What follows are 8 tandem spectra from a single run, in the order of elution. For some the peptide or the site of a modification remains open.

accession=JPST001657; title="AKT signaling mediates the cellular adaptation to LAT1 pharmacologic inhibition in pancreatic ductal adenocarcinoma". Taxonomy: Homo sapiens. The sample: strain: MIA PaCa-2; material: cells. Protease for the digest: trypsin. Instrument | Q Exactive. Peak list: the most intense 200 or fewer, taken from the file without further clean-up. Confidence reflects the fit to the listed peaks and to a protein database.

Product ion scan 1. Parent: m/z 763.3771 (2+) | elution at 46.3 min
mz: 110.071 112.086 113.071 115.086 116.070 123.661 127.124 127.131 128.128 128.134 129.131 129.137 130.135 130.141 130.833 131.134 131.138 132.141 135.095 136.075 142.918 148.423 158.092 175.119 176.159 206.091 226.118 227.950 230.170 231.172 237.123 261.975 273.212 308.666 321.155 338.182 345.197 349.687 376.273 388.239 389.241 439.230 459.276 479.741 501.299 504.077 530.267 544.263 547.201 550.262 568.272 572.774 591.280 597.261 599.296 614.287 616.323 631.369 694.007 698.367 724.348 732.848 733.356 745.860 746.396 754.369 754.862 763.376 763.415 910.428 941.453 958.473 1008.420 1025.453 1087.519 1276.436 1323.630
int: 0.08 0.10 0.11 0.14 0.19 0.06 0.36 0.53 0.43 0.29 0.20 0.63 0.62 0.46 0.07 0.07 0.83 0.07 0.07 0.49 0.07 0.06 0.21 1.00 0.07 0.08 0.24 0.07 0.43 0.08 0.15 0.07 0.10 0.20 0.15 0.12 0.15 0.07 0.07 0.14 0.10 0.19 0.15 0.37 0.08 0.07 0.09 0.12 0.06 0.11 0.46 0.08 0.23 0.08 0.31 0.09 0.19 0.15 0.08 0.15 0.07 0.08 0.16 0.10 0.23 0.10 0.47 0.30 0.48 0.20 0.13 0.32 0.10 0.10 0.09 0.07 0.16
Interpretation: [+229.1629]-DRDVQDETYR 99%
Modifications: a TMT 6/10/11-plex tag on the N-terminus
Protein's organism: Homo sapiens
Assigned peaks:
175.12	y1
338.18	y2
439.23	y3
568.27	y4
910.43	y7
1025.45	y8
591.28	y9++
345.20	b1
501.30	b2
616.32	b3
958.47	b6
479.74	b6++
1087.52	b7
544.26	b7++
158.09	y1-NH3
321.16	y2-NH3
550.26	y4-H2O
1008.42	y8-NH3
599.30	b3-NH3
698.37	b4-NH3
941.45	b6-NH3
754.37	precursor-H2O++
754.86	precursor-NH3++
763.38	precursor++
112.09	imm R-NH3
136.08	imm Y
230.17	whole tag
127.12	tag reporter
127.13	tag reporter
128.13	tag reporter
128.13	tag reporter
129.13	tag reporter
129.14	tag reporter
130.14	tag reporter
130.14	tag reporter
131.13	tag reporter
131.14	tag reporter
132.14	tag reporter isotope
231.17	whole tag isotope

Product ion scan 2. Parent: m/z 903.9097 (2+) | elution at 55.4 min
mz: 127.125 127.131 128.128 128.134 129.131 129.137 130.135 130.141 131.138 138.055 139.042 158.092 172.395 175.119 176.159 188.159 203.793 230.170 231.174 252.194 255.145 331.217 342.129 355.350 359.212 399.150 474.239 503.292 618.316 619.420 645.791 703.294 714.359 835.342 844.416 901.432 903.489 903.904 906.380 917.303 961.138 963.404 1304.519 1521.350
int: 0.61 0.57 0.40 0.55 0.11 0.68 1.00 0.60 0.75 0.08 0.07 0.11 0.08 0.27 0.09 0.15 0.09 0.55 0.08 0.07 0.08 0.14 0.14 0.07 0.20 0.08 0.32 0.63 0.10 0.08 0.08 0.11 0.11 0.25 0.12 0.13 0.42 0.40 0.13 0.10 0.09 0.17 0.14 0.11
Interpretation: [+229.1629]-EDSC[+57.0215]NAGPEDIQSR 99%
Modifications: a TMT 6/10/11-plex tag on the N-terminus and carbamidomethylation on C4
Protein's organism: Homo sapiens
Assigned peaks:
175.12	y1
503.29	y4
618.32	y5
844.42	y7
901.43	y8
359.21	b1
474.24	b2
835.34	b5
906.38	b6
963.40	b7
1304.52	b10
158.09	y1-NH3
703.29	b4-H2O
331.22	a1
903.90	precursor++
342.13	internal PED
399.15	internal GPED
230.17	whole tag
127.13	tag reporter
127.13	tag reporter
128.13	tag reporter
128.13	tag reporter
129.13	tag reporter
129.14	tag reporter
130.14	tag reporter
130.14	tag reporter
131.14	tag reporter
231.17	whole tag isotope

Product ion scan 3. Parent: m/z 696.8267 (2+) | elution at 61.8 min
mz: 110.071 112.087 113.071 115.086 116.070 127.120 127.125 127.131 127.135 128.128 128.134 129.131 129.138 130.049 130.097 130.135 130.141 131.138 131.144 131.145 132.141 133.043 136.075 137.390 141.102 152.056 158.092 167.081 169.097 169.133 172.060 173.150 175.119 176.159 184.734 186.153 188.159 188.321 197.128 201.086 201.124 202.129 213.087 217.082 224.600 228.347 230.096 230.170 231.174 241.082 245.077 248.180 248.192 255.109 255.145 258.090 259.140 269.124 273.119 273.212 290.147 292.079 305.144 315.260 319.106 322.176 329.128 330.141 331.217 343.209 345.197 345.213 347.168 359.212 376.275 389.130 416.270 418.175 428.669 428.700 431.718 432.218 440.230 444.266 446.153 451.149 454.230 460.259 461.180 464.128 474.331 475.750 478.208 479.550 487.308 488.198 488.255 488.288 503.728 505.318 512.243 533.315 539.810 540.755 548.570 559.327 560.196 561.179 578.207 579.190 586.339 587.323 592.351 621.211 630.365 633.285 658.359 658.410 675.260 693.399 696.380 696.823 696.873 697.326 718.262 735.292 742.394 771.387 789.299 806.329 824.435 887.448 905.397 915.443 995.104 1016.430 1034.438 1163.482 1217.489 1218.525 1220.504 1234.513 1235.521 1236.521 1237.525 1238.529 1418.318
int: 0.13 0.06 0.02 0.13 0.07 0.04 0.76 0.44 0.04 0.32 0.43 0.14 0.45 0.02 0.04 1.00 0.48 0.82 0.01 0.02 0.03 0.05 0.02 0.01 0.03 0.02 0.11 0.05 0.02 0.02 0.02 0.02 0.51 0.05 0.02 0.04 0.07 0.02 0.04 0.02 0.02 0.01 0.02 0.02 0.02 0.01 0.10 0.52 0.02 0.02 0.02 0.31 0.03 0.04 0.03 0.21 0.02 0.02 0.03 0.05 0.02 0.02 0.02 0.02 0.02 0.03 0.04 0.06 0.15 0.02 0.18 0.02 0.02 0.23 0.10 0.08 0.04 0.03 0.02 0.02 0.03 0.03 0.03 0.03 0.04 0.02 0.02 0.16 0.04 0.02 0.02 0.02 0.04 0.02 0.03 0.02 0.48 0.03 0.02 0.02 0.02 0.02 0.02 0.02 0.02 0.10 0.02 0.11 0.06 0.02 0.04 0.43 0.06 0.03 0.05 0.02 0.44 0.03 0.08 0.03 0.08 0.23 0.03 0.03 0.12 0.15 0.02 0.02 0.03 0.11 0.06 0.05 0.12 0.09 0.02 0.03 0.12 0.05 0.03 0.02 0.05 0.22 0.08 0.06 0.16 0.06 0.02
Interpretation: [+229.1629]-EEVAPC[+57.0215]MGDR 99%
Modifications: a TMT 6/10/11-plex tag on the N-terminus and carbamidomethylation on C6
Protein's organism: Homo sapiens
Assigned peaks:
175.12	y1
290.15	y2
347.17	y3
478.21	y4
735.29	y6
806.33	y7
905.40	y8
1034.44	y9
359.21	b1
488.26	b2
587.32	b3
658.36	b4
915.44	b6
1218.53	b9
158.09	y1-NH3
273.12	y2-NH3
330.14	y3-NH3
461.18	y4-NH3
621.21	y5-NH3
718.26	y6-NH3
789.30	y7-NH3
1016.43	y9-H2O
331.22	a1
460.26	a2
559.33	a3
630.37	a4
887.45	a6
696.82	precursor++
141.10	internal AP-CO
169.10	internal AP
230.10	internal PC[+57.0215]-CO
258.09	internal PC[+57.0215]
292.08	internal C[+57.0215]M
329.13	internal APC[+57.0215]
389.13	internal PC[+57.0215]M
446.15	internal PC[+57.0215]MG
464.13	internal C[+57.0215]MGD
561.18	internal PC[+57.0215]MGD
112.09	imm R-NH3
133.04	imm C(cam)
230.17	whole tag
127.12	tag reporter
127.13	tag reporter
127.13	tag reporter
127.14	tag reporter
128.13	tag reporter
128.13	tag reporter
129.13	tag reporter
129.14	tag reporter
130.14	tag reporter
130.14	tag reporter
131.14	tag reporter
131.14	tag reporter
131.15	tag reporter
132.14	tag reporter isotope
231.17	whole tag isotope
697.33	precursor++ isotope

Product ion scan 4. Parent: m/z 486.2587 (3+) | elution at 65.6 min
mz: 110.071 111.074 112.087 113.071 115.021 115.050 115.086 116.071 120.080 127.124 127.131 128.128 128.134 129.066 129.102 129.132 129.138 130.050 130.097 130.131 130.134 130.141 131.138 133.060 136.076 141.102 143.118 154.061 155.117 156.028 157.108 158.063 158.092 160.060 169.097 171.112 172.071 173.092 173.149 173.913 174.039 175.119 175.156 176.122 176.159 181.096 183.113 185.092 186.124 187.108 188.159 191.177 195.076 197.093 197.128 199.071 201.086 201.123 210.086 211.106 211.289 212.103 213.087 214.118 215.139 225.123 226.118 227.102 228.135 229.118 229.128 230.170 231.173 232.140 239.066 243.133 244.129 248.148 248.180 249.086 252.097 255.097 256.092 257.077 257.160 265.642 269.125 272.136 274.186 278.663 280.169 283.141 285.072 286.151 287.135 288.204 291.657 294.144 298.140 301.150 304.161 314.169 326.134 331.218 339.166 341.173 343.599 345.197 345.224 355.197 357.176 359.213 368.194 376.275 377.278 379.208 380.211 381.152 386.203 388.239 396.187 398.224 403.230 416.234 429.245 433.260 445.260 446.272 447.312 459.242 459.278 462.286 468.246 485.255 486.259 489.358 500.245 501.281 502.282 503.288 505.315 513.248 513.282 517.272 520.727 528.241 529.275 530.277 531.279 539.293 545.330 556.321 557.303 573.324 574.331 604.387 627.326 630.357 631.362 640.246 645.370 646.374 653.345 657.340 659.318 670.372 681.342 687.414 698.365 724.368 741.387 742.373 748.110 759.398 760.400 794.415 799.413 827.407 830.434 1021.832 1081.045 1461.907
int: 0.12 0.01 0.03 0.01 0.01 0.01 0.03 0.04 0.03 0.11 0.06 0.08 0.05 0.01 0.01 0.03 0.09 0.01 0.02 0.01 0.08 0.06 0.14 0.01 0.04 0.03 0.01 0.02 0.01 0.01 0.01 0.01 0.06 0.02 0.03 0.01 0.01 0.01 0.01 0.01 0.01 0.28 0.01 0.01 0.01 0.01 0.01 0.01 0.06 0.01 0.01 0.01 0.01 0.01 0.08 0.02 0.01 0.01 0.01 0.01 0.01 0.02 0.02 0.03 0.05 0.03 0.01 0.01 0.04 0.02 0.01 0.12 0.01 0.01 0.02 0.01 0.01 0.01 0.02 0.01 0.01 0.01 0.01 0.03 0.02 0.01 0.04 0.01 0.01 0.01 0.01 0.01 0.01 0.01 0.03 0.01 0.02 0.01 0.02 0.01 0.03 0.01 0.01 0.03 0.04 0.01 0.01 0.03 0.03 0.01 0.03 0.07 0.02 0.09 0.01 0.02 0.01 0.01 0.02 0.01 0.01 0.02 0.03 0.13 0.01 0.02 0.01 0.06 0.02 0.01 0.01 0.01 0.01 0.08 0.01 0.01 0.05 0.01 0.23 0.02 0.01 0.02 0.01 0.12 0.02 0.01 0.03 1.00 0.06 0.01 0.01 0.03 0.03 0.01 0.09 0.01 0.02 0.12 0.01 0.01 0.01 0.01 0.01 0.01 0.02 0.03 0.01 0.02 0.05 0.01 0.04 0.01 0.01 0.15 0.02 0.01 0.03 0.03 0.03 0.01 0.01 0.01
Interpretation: [+229.1629]-EGNPAEINVER 99%
Modifications: a TMT 6/10/11-plex tag on the N-terminus
Protein's organism: Homo sapiens
Assigned peaks:
175.12	y1
304.16	y2
403.23	y3
517.27	y4
630.36	y5
759.40	y6
830.43	y7
359.21	b1
416.23	b2
530.28	b3
627.33	b4
698.37	b5
827.41	b6
157.11	y1-H2O
158.09	y1-NH3
286.15	y2-H2O
287.14	y2-NH3
386.20	y3-NH3
500.25	y4-NH3
741.39	y6-H2O
742.37	y6-NH3
398.22	b2-H2O
513.25	b3-NH3
681.34	b5-NH3
331.22	a1
388.24	a2
502.28	a3
670.37	a5
799.41	a6
486.26	precursor+++
141.10	internal PA-CO
169.10	internal PA
172.07	internal GN
173.09	internal AE-CO
186.12	internal NV-CO
201.09	internal AE
201.12	internal VE-CO
211.11	internal VE-H2O
212.10	internal NP
214.12	internal NV
215.14	internal EI-CO
225.12	internal EI-H2O
228.14	internal IN
229.12	internal VE
243.13	internal EI
269.13	internal GNP
283.14	internal NPA
298.14	internal PAE
314.17	internal AEI
339.17	internal EIN-H2O
357.18	internal EIN
112.09	imm R-NH3
230.17	whole tag
127.12	tag reporter
127.13	tag reporter
128.13	tag reporter
128.13	tag reporter
129.13	tag reporter
129.14	tag reporter
130.13	tag reporter
130.13	tag reporter
130.14	tag reporter
131.14	tag reporter
176.12	y1 isotope
231.17	whole tag isotope
503.29	a3 isotope
531.28	b3 isotope
631.36	y5 isotope
760.40	y6 isotope

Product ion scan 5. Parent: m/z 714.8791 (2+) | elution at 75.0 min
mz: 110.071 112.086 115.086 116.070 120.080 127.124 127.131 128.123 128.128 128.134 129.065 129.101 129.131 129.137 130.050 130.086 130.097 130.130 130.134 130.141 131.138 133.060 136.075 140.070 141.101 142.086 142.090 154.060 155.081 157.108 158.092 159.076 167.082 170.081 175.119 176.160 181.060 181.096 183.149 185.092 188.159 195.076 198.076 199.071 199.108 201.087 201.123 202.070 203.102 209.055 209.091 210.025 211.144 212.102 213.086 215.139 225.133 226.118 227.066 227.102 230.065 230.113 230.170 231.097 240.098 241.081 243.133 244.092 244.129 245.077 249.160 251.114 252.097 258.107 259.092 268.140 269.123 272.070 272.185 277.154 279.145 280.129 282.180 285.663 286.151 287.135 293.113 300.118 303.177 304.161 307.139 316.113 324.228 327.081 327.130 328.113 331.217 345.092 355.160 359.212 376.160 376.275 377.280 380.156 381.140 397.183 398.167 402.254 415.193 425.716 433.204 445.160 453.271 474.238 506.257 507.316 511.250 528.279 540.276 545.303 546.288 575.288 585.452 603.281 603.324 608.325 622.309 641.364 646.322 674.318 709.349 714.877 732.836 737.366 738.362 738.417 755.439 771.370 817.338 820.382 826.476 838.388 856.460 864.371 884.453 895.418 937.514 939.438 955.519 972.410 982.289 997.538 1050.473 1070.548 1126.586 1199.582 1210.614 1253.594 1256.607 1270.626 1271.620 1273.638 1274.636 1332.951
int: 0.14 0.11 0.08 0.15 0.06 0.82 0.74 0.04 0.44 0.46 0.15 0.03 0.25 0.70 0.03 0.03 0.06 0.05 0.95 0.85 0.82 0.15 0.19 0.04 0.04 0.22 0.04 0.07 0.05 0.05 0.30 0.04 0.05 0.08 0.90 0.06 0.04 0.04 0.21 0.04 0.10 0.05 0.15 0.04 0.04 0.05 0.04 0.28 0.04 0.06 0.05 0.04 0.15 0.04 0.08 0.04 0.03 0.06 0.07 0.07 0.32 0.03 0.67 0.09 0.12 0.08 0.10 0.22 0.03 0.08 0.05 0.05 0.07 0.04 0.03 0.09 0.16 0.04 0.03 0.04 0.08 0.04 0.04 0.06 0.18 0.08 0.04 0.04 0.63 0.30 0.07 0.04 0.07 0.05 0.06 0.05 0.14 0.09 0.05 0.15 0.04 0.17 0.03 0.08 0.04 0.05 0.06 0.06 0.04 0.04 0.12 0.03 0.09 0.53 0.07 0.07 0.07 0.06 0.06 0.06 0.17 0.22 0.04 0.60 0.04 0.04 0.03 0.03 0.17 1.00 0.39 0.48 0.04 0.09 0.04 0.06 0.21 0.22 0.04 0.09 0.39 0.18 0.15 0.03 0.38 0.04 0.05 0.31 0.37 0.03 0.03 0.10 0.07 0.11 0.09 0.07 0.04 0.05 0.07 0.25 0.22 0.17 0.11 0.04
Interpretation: [+229.1629]-EDEAPILEQR 99%
Modifications: a TMT 6/10/11-plex tag on the N-terminus
Protein's organism: Homo sapiens
Assigned peaks:
175.12	y1
303.18	y2
545.30	y4
755.44	y6
826.48	y7
955.52	y8
1070.55	y9
359.21	b1
474.24	b2
603.28	b3
674.32	b4
771.37	b5
884.45	b6
997.54	b7
1126.59	b8
157.11	y1-H2O
158.09	y1-NH3
286.15	y2-NH3
415.19	y3-NH3
528.28	y4-NH3
641.36	y5-NH3
738.42	y6-NH3
937.51	y8-H2O
331.22	a1
575.29	a3
646.32	a4
856.46	a6
714.88	precursor++
183.15	internal PI-CO
201.09	internal EA
211.14	internal PI
215.14	internal LE-CO
227.07	internal DE-H2O
230.11	internal EQ-CO
240.10	internal EQ-H2O
243.13	internal LE
245.08	internal DE
258.11	internal EQ
282.18	internal API
316.11	internal DEA
324.23	internal PIL
453.27	internal PILE
112.09	imm R-NH3
230.17	whole tag
127.12	tag reporter
127.13	tag reporter
128.12	tag reporter
128.13	tag reporter
128.13	tag reporter
129.13	tag reporter
129.14	tag reporter
130.13	tag reporter
130.13	tag reporter
130.14	tag reporter
131.14	tag reporter

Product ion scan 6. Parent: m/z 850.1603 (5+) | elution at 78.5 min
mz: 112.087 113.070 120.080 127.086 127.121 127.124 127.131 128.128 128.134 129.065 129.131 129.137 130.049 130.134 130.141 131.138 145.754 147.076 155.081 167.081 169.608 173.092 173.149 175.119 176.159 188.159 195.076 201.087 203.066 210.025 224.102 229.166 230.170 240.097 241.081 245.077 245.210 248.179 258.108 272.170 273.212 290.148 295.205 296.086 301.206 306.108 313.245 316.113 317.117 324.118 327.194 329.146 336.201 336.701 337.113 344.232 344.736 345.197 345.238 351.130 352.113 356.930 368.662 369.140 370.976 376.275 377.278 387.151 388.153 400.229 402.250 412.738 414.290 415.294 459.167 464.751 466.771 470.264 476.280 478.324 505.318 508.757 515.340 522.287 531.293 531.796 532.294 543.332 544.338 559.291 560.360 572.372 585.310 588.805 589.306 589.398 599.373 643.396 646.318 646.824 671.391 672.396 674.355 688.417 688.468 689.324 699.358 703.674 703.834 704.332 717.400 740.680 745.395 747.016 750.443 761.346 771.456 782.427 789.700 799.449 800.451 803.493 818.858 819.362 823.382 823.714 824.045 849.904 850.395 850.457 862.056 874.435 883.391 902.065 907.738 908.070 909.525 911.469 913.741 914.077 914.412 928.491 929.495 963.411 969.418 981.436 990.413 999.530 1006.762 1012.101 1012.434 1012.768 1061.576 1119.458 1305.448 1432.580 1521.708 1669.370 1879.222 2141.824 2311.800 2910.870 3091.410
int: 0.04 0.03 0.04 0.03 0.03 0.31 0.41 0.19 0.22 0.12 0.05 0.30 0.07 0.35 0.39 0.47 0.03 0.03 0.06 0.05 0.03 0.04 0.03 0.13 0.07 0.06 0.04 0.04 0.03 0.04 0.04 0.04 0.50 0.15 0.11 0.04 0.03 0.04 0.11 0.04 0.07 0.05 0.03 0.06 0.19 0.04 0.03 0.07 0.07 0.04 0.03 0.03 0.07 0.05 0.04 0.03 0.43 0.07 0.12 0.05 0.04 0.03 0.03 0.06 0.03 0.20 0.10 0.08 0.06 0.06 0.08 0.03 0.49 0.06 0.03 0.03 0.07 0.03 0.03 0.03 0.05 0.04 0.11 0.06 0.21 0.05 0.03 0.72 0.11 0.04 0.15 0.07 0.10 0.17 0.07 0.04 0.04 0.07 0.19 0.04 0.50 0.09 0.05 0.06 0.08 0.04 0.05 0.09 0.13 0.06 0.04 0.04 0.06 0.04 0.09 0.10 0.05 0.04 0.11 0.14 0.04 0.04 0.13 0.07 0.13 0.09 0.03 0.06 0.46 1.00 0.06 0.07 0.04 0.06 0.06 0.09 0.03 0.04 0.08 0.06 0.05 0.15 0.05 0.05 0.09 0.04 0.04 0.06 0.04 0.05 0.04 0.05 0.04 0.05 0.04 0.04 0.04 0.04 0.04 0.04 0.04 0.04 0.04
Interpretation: [+229.1629]-ALEQQEAES[+79.9663]DS[+79.9663]SDTEEK[+229.1629]DDDDDDEEDVGK[+229.1629]R 25%; or [+229.1629]-ALEQQEAES[+79.9663]DSS[+79.9663]DTEEK[+229.1629]DDDDDDEEDVGK[+229.1629]R 20%; or [+229.1629]-ALEQQEAESDS[+79.9663]S[+79.9663]DTEEK[+229.1629]DDDDDDEEDVGK[+229.1629]R 15%; or [+229.1629]-ALEQQEAES[+79.9663]DSSDT[+79.9663]EEK[+229.1629]DDDDDDEEDVGK[+229.1629]R 15%; or something unlisted 25%
The fragments leave the site open.
Assigned peaks under the best match:
175.12	y1
589.40	y3
295.21	y3++
688.47	y4
344.74	y4++
803.49	y5
402.25	y5++
466.77	y6++
1061.58	y7
531.29	y7++
588.81	y8++
646.32	y9++
703.83	y10++
761.35	y11++
818.86	y12++
703.67	y14+++
789.70	y16+++
823.38	y17+++
301.21	b1
414.29	b2
543.33	b3
671.39	b4
799.45	b5
928.49	b6
999.53	b7
572.37	y3-NH3
522.29	y7-H2O++
782.43	b5-NH3
911.47	b6-NH3
273.21	a1
515.34	a3
643.40	a4
771.46	a5
173.09	internal EA-CO
201.09	internal EA
203.07	internal SD
240.10	internal EQ-H2O
245.08	internal DE
258.11	internal EQ
329.15	internal QEA
717.40	internal TEEK[+229.1629]
112.09	imm R-NH3
230.17	whole tag
127.12	tag reporter
127.12	tag reporter
127.13	tag reporter
128.13	tag reporter
128.13	tag reporter
129.13	tag reporter
129.14	tag reporter
130.13	tag reporter
130.14	tag reporter
131.14	tag reporter
345.24	y4++ isotope
415.29	b2 isotope
531.80	y7++ isotope
532.29	y7++ 2nd isotope
544.34	b3 isotope
589.31	y8++ isotope
646.82	y9++ isotope
672.40	b4 isotope
704.33	y10++ isotope
800.45	b5 isotope
819.36	y12++ isotope
823.71	y17+++ isotope
824.05	y17+++ 2nd isotope
929.50	b6 isotope

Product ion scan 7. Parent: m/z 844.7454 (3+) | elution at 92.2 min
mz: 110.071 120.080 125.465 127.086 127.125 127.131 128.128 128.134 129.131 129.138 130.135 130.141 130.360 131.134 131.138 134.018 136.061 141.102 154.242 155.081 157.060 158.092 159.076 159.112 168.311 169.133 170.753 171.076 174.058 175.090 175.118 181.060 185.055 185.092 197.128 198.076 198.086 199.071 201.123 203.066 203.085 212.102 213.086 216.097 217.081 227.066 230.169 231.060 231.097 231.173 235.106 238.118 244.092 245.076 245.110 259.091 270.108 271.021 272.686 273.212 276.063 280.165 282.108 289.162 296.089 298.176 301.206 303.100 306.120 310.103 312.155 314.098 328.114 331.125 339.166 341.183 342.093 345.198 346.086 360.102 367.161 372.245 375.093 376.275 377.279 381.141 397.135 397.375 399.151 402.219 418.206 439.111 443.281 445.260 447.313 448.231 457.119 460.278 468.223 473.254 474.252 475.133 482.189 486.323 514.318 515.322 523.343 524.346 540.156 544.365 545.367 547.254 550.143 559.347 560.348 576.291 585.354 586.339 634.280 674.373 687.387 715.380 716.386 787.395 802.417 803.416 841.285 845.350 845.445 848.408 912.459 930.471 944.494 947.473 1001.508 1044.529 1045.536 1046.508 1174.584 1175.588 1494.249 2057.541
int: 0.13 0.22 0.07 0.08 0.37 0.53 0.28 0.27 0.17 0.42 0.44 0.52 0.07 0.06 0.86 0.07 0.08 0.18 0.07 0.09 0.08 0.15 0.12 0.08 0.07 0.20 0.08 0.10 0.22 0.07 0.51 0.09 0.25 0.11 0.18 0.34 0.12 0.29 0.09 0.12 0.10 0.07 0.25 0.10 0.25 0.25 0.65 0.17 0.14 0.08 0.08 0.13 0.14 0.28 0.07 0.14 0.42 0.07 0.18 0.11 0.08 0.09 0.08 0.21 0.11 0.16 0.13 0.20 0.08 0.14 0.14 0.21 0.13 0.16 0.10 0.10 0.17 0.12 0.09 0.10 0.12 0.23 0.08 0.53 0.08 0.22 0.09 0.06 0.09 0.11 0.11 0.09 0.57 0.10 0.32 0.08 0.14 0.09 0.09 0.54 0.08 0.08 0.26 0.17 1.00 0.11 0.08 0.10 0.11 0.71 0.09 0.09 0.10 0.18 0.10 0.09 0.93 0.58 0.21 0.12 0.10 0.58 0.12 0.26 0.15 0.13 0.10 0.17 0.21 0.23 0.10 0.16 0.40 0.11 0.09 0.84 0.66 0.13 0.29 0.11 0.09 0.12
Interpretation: [+229.1629]-DGALESQDTENVPVTLSEENR 99%
Modifications: a TMT 6/10/11-plex tag on the N-terminus
Protein's organism: Homo sapiens
Assigned peaks:
175.12	y1
289.16	y2
418.21	y3
547.25	y4
634.28	y5
848.41	y7
947.47	y8
1044.53	y9
345.20	b1
402.22	b2
473.25	b3
586.34	b4
715.38	b5
802.42	b6
930.47	b7
158.09	y1-NH3
912.46	b7-H2O
445.26	a3
687.39	a5
280.17	internal PVT-H2O
298.18	internal PVT
331.13	internal SQD
230.17	whole tag
127.13	tag reporter
127.13	tag reporter
128.13	tag reporter
128.13	tag reporter
129.13	tag reporter
129.14	tag reporter
130.14	tag reporter
130.14	tag reporter
131.13	tag reporter
131.14	tag reporter
231.17	whole tag isotope
716.39	b5 isotope
803.42	b6 isotope
1045.54	y9 isotope

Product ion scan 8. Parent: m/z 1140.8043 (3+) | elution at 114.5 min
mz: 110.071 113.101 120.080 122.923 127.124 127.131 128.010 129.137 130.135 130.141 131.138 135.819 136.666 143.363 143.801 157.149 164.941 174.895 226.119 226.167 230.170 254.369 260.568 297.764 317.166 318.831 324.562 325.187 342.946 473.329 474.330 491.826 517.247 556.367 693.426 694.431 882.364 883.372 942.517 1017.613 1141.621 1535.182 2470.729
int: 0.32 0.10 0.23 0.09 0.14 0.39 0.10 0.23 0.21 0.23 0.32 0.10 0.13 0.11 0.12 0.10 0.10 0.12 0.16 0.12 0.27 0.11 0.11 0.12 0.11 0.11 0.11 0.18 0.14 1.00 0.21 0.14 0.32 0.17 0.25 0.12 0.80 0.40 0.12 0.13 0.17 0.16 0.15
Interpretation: [+229.1629]-DGDSYDPYDFS[+79.9663]DTEEEMPQVHT[+79.9663]PK[+229.1629] 40%; or [+229.1629]-DGDSYDPYDFSDT[+79.9663]EEEMPQVHT[+79.9663]PK[+229.1629] 25%; or [+229.1629]-DGDSYDPY[+79.9663]DFSDTEEEMPQVHT[+79.9663]PK[+229.1629] 25%
The fragments leave the site open.
Protein's organism: Homo sapiens
Assigned peaks under the best match:
473.33	y2
517.25	b3
882.36	b6
556.37	y3-H3PO4
693.43	y4-H3PO4
1017.61	y7-H3PO4
226.12	internal PQ
325.19	internal PQV
110.07	imm H
120.08	imm F
230.17	whole tag
127.12	tag reporter
127.13	tag reporter
129.14	tag reporter
130.14	tag reporter
130.14	tag reporter
131.14	tag reporter
474.33	y2 isotope
694.43	y4-H3PO4 isotope
883.37	b6 isotope